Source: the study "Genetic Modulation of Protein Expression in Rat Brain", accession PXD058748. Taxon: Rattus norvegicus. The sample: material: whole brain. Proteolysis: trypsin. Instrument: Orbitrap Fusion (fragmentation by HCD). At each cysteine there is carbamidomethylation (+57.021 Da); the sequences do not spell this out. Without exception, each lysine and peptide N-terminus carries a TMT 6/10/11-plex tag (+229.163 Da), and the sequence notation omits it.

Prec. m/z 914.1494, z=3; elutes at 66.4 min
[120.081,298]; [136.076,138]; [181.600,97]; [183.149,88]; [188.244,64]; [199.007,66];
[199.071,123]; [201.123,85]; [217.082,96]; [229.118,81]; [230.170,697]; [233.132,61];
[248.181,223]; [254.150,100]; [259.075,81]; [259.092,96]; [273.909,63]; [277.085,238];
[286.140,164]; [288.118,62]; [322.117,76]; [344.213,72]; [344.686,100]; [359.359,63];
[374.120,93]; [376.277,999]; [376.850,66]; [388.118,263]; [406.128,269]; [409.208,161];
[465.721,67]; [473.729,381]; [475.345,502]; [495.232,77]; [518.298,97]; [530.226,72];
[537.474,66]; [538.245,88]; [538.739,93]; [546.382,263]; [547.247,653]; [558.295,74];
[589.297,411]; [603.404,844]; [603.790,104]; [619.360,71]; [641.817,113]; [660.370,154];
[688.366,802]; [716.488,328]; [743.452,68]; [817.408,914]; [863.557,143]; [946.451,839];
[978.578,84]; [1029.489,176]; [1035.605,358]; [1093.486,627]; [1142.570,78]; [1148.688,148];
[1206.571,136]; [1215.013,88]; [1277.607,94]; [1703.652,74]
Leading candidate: NMNVEEM(+15.99)LASEVLGDFLGAVK
Confidence: 0.99
Modified residues: oxidation on M7
Calculated monoisotopic mass: 2739.4229 Da
Precursor mass error: +1.3 ppm
Matched intensity: 74%
Backbone bonds with an ion: 17 of 20
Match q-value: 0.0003
Source protein: Epsilon-sarcoglycan (Sgce, Q6YAT4)
Organism: Rattus norvegicus
Observed mass: 2739.426 Da
Order taken from the database: M2-N3, S10-V12
Fragment ions: 120.08: imm F | 199.07: int(SE-H2O) | 201.12: int(VE-CO) | 217.08: int(SE) | 229.12: int(VE) | 230.17: intact tag | 259.08: int(EM(+15.99)-H2O) | 259.09: int(EE) | 277.09: int(EM(+15.99)) | 286.14: int(LGD) | 288.12: int(ASE) | 344.21: b1 | 376.28: y1 | 388.12: int(EEM(+15.99)-H2O) | 406.13: int(EEM(+15.99)) | 475.35: y2 | 546.38: y3 | 589.30: b3 | 603.40: y4 | 660.37: a4 | 688.37: b4 | 716.49: y5 | 817.41: b5 | 863.56: y6 | 946.45: b6 | 978.58: y7 | 1029.49: b7-CH4SO | 1035.61: y8 | 1093.49: b7 | 1142.57: b8-CH4SO | 1148.69: y9 | 1206.57: b8 | 1277.61: b9